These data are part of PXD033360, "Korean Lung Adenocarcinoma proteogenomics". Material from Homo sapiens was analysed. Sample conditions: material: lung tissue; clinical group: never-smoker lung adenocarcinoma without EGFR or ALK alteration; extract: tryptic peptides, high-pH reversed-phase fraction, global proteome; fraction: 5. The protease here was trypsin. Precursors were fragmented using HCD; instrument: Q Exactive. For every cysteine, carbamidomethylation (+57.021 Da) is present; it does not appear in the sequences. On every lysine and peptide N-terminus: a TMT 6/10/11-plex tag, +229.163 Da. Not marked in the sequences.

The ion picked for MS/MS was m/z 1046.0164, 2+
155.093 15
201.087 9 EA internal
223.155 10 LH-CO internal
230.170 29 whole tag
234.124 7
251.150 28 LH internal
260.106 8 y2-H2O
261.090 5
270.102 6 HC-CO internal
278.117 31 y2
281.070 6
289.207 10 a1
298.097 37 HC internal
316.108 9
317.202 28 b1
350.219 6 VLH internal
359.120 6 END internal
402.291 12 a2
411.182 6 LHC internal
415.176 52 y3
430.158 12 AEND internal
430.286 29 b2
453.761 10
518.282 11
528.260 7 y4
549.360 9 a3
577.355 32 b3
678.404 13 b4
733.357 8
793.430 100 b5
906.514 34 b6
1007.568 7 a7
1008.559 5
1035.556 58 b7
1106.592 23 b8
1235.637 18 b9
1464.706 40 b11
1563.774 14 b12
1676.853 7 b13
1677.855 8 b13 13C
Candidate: SLFTDLEAENDVLHCV
Match confidence: 99%
PTMs: only the fixed ones
Theoretical neutral mass: 2090.0193 Da
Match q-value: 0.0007
Source protein: Alpha-2-macroglobulin (A2M, P01023)
Residues: 72-87
Specificity: one end was not made by the enzyme
Order not shown by the fragments: N10-D11, C15-V16